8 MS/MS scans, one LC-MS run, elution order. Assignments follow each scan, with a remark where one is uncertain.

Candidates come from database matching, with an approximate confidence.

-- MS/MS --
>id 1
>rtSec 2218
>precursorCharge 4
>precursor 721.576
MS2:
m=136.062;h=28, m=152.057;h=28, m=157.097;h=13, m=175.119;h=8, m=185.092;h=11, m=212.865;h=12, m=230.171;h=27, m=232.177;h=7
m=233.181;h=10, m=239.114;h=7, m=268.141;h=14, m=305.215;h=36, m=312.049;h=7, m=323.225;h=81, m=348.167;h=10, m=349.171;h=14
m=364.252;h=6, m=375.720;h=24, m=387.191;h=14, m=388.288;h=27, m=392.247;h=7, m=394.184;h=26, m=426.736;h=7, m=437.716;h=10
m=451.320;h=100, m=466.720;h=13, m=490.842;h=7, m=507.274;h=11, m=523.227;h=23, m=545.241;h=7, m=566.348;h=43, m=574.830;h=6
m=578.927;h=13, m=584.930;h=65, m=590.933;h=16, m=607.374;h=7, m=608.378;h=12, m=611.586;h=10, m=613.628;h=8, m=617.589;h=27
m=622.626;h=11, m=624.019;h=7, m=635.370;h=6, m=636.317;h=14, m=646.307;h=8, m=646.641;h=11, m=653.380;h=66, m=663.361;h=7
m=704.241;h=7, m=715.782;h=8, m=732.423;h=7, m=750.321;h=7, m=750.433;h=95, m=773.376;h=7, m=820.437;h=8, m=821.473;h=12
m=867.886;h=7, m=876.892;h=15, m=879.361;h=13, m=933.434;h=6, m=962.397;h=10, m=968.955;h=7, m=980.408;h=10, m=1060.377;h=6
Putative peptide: unidentified

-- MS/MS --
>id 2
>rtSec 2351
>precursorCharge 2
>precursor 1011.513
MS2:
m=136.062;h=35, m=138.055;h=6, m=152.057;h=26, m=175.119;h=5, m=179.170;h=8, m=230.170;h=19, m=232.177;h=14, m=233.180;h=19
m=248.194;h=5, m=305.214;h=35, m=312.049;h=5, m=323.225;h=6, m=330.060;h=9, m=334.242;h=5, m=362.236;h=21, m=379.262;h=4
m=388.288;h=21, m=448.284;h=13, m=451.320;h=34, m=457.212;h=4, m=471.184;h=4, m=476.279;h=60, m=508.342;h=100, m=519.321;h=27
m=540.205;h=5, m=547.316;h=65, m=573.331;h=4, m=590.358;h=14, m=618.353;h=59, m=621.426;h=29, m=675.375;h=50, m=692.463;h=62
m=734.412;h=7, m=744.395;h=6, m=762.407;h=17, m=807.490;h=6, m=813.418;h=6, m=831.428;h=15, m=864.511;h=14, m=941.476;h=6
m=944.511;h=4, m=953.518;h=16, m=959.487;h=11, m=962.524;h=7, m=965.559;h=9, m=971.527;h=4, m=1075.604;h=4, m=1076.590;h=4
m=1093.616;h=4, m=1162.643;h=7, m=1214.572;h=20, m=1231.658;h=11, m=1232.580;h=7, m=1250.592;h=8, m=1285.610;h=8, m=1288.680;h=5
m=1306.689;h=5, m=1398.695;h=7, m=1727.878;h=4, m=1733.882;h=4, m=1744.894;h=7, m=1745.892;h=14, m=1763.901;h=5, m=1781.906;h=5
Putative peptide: (tmtpro)-GNAAGSS(ph)QTGDALGK(tmtpro)
Probability correct: 99%
Elemental formula: C68[13C]14H139N20[15N]4O32P | Matched intensity: 68% | Bond coverage: 14 of 14 | Residues the ladder does not order: none
Peak identities: 451.320 = y1 +K(tmtpro); 508.342 = y2 +G; 621.426 = y3 +L; 692.463 = y4 +A; 807.490 = y5 +D; 864.511 = y6 +G; 965.559 = y7 +T; 1093.616 = y8 +Q; 362.236 = b1 +(tmtpro)-G; 476.279 = b2 +N; 547.316 = b3 +A; 618.353 = b4 +A; 675.375 = b5 +G; 762.407 = b6 +S; 1075.604 = y8-H2O; 1076.590 = y8-NH3; 1162.643 = y9-H3PO4; 1306.689 = y11-H3PO4; 744.395 = b6-H2O; 831.428 = b7-H3PO4; 959.487 = b8-H3PO4; 1232.580 = b11-H3PO4; 334.242 = a1; 448.284 = a2; 519.321 = a3; 590.358 = a4; 734.412 = a6; 962.524 = prec-H3PO4++; 305.214 = cleaved tag

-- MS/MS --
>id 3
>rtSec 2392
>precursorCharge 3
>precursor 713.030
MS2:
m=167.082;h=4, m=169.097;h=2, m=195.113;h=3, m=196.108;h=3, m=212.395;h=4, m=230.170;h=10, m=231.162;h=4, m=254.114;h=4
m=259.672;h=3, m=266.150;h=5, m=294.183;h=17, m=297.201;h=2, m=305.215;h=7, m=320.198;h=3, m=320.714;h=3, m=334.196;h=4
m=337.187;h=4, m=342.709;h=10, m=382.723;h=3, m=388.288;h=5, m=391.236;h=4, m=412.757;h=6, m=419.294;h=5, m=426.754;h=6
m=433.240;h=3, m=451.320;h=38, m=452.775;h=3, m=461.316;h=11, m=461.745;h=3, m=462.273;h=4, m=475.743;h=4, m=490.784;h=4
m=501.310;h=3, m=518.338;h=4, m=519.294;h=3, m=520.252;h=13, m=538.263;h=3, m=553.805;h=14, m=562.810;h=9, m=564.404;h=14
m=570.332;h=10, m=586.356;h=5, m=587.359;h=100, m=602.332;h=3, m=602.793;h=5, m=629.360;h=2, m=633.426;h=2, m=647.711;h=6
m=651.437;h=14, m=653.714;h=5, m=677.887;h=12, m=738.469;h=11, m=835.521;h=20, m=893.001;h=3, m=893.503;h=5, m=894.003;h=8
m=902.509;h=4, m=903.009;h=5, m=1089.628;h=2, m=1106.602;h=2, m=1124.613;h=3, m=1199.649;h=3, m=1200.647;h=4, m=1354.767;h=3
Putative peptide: (tmtpro)-RGS(ph)PPAAGGS(ph)PSSLK(tmtpro)
Probability correct: 99%
Elemental formula: C73[13C]14H149N21[15N]4O32P2 | Matched intensity: 66% | Bond coverage: 8 of 14 | Residues the ladder does not order: S3-A6, A7-S10
Peak identities: 451.320 = y1 +K(tmtpro); 564.404 = y2 +L; 651.437 = y3 +S; 738.469 = y4 +S; 835.521 = y5 +P; 461.316 = b1 +(tmtpro)-R; 231.162 = b1++; 518.338 = b2 +G; 259.672 = b2++; 475.743 = b6++; 633.426 = y3-H2O; 452.775 = y6-H3PO4++; 1089.628 = y9-H3PO4; 629.360 = y11-H3PO4++; 1354.767 = y12-H3PO4; 677.887 = y12-H3PO4++; 501.310 = b2-NH3; 587.359 = b3-H3PO4; 294.183 = b3-H3PO4++; 342.709 = b4-H3PO4++; 391.236 = b5-H3PO4++; 426.754 = b6-H3PO4++; 462.273 = b7-H3PO4++; 490.784 = b8-H3PO4++; 519.294 = b9-H3PO4++; 602.793 = b10-H3PO4++; 169.097 = internal PA; 195.113 = internal PP; 266.150 = internal PPA; 337.187 = internal PPAA; 305.215 = cleaved tag

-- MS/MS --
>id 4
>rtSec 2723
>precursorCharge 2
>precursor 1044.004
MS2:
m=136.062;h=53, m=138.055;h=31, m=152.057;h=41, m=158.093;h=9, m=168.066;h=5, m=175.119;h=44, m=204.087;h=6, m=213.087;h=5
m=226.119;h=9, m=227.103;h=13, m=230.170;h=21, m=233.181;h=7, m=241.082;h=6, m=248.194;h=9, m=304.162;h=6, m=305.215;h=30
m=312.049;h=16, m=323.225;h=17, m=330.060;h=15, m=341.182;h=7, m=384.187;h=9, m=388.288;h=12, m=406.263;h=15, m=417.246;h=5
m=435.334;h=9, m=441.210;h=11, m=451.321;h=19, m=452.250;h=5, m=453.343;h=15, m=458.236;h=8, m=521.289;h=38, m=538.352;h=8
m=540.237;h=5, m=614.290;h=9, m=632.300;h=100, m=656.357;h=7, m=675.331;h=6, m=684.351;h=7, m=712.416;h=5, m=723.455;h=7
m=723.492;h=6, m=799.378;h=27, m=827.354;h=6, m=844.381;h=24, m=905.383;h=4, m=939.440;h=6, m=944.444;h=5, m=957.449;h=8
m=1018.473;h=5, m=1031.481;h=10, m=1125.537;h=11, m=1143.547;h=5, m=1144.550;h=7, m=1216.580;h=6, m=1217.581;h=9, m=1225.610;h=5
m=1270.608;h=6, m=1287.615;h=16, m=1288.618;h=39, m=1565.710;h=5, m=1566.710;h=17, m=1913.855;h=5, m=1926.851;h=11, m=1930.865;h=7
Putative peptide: not identified

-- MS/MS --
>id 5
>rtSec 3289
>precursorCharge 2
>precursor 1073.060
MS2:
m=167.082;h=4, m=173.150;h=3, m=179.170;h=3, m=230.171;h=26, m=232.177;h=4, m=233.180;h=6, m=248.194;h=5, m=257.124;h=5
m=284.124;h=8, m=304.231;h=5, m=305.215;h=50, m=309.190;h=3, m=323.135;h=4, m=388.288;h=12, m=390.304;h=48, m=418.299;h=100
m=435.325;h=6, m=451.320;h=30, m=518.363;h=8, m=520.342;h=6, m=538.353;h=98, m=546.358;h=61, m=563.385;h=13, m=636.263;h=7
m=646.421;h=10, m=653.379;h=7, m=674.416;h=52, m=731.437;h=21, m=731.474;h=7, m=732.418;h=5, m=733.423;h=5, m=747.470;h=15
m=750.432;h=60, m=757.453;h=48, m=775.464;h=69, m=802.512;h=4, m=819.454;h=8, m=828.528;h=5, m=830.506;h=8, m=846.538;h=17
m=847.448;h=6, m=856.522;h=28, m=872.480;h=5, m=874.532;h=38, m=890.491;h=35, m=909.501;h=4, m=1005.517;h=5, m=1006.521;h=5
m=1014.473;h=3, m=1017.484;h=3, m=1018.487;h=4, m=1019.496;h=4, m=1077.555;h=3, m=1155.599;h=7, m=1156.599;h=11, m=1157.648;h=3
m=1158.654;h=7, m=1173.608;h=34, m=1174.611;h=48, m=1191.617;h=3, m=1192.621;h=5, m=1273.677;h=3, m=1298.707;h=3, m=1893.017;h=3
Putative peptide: (tmtpro)-LQQTVPADAS(ph)PDSK(tmtpro)
Probability correct: 99%
Elemental formula: C77[13C]14H152N19[15N]4O33P | Matched intensity: 80% | Bond coverage: 10 of 13 | Residues the ladder does not order: P6-D8, A9-S10
Peak identities: 451.320 = y1 +K(tmtpro); 538.353 = y2 +S; 653.379 = y3 +D; 750.432 = y4 +P; 418.299 = b1 +(tmtpro)-L; 546.358 = b2 +Q; 674.416 = b3 +Q; 775.464 = b4 +T; 874.532 = b5 +V; 1157.648 = b8 +PAD; 520.342 = y2-H2O; 732.418 = y4-H2O; 819.454 = y5-H3PO4; 890.491 = y6-H3PO4; 1005.517 = y7-H3PO4; 1173.608 = y9-H3PO4; 757.453 = b4-H2O; 856.522 = b5-H2O; 390.304 = a1; 518.363 = a2; 646.421 = a3; 747.470 = a4; 846.538 = a5; 257.124 = internal QQ; 284.124 = internal PAD; 305.215 = cleaved tag; 1006.521 = y7-H3PO4 13C; 1174.611 = y9-H3PO4 13C

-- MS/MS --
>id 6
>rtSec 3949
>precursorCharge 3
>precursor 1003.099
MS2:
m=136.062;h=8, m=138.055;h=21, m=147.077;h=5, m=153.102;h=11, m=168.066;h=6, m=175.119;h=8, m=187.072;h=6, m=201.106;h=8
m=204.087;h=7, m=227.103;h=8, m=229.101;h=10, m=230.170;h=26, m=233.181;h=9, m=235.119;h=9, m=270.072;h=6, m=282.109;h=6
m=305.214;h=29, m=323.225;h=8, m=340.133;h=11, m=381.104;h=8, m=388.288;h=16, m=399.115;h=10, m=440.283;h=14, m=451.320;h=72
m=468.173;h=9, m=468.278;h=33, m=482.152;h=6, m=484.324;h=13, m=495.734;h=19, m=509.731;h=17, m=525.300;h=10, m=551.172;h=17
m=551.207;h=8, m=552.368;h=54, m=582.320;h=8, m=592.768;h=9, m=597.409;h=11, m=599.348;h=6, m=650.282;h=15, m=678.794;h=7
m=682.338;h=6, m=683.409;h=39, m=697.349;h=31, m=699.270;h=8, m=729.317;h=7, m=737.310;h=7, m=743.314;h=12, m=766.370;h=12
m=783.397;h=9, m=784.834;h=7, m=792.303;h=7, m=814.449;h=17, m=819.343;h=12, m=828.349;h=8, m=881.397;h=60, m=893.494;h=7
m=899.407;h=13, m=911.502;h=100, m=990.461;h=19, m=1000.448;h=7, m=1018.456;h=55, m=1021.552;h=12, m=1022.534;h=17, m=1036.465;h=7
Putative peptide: (tmtpro)-YGGDS(ph)DHPS(ph)DGETSVQPMMTK(tmtpro)
Probability correct: 95%
Elemental formula: C107[13C]14H191N27[15N]4O49P2S2 | Matched intensity: 61% | Bond coverage: 9 of 20 | Residues the ladder does not order: S5-Q16
Peak identities: 451.320 = y1 +K(tmtpro); 552.368 = y2 +T; 683.409 = y3 +M; 814.449 = y4 +M; 911.502 = y5 +P; 468.278 = b1 +(tmtpro)-Y; 525.300 = b2 +G; 582.320 = b3 +G; 697.349 = b4 +D; 893.494 = y5-H2O; 1021.552 = y6-H2O; 1022.534 = y6-NH3; 766.370 = b5-H3PO4; 881.397 = b6-H3PO4; 1018.456 = b7-H3PO4; 509.731 = b7-H3PO4++; 699.270 = b10-H3PO4++; 792.303 = b12-H3PO4++; 440.283 = a1; 187.072 = internal GE; 201.106 = internal PM-CO; 229.101 = internal PM; 235.119 = internal HP; 305.214 = cleaved tag

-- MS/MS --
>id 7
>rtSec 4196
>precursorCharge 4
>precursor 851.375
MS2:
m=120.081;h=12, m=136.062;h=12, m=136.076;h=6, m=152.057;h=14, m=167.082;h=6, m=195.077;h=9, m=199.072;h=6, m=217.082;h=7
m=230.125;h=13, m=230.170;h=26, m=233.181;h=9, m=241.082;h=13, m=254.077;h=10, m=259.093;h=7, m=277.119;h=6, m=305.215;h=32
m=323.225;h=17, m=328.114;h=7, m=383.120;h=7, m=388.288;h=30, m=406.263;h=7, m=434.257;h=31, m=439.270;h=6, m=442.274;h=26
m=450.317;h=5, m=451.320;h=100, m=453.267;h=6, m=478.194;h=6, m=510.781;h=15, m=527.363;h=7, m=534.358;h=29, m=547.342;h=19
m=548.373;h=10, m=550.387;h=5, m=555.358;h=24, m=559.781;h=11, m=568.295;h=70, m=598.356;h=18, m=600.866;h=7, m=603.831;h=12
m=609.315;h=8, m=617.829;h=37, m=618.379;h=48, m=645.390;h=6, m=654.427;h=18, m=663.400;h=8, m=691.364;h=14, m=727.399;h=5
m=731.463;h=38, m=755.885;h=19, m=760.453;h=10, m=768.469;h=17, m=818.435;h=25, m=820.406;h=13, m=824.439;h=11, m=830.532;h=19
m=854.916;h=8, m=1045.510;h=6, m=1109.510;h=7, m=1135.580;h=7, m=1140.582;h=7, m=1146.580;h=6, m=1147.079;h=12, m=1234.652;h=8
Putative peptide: (tmtpro)-HIVNHDDVFEES(ph)EELS(ph)SDEEM(ox)K(tmtpro)
Probability correct: 45%
Lower-ranked matches: (tmtpro)-HIVNHDDVFEES(ph)EELSS(ph)DEEM(ox)K(tmtpro) (confidence 40%); (tmtpro)-HIVNHDDVFEESEELS(ph)S(ph)DEEM(ox)K(tmtpro) (confidence 10%)
The doubt is over which residue is modified.
Peak identities, taking the likeliest candidate: 451.320 = y1 +K(tmtpro); 598.356 = y2 +M(ox); 727.399 = y3 +E; 442.274 = b1 +(tmtpro)-H; 555.358 = b2 +I; 654.427 = b3 +V; 768.469 = b4 +N; 453.267 = b5++ +H; 510.781 = b6++ +D; 1135.580 = b7 +D; 568.295 = b7++; 1234.652 = b8 +V; 617.829 = b8++; 691.364 = b9++ +F; 755.885 = b10++ +E; 820.406 = b11++ +E; 534.358 = y2-CH4SO; 663.400 = y3-CH4SO; 559.781 = b7-NH3++; 609.315 = b8-NH3++; 854.916 = b12-H3PO4++; 527.363 = a2; 241.082 = internal EE-H2O; 259.093 = internal EE; 277.119 = internal FE; 120.081 = imm(F); 305.215 = cleaved tag

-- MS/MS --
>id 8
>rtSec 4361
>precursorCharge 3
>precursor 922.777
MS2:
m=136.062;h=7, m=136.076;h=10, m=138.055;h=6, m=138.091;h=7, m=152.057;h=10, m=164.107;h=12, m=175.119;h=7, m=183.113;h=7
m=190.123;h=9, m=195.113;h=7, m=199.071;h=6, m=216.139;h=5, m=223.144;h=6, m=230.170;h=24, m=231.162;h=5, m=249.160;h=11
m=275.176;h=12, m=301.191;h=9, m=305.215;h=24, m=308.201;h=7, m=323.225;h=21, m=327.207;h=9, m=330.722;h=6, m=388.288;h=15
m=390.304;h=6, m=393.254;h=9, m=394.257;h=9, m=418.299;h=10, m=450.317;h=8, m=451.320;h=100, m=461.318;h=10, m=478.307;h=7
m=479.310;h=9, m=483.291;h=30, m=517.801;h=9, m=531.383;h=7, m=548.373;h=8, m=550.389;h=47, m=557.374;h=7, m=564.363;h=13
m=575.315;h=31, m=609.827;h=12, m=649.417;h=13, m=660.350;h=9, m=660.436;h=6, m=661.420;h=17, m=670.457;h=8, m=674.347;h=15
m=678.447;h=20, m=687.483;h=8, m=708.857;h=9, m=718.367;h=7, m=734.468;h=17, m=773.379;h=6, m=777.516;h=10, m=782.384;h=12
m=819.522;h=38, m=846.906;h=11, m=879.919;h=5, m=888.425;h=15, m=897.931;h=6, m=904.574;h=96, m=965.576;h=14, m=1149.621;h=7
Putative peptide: (tmtpro)-RIIYDS(ph)DS(ph)ESEETVQVK(tmtpro)
Probability correct: 35%
Lower-ranked matches: (tmtpro)-RIIYDS(ph)DSES(ph)EETVQVK(tmtpro) (confidence 35%); (tmtpro)-RIIYDS(ph)DSESEET(ph)VQVK(tmtpro) (confidence 25%)
The doubt is over which residue is modified.
Peak identities, taking the likeliest candidate: 451.320 = y1 +K(tmtpro); 550.389 = y2 +V; 678.447 = y3 +Q; 777.516 = y4 +V; 461.318 = b1 +(tmtpro)-R; 231.162 = b1++; 687.483 = b3 +II; 965.576 = b5 +YD; 483.291 = b5++; 660.436 = y3-H2O; 661.420 = y3-NH3; 557.374 = b2-NH3; 670.457 = b3-NH3; 517.801 = b6-H3PO4++; 1149.621 = b7-H3PO4; 575.315 = b7-H3PO4++; 136.076 = imm(Y); 305.215 = cleaved tag

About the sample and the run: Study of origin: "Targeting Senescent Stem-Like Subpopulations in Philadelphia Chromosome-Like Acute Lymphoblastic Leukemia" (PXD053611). Organism of origin: Mus musculus. Experimental condition: run type: fraction series; material: leukemia cells from xenograft; health: CRLF2-rearranged Ph-like B-cell acute lymphoblastic leukemia; treatment: ruxolitinib in vivo; extract: TiO2 phosphopeptide enrichment; mixed channels: ruxolitinib 0, 3, 7, 28, 56 days in two xenograft models; fraction: 11. The digestion used trypsin. Instrument: Q Exactive HF, HCD.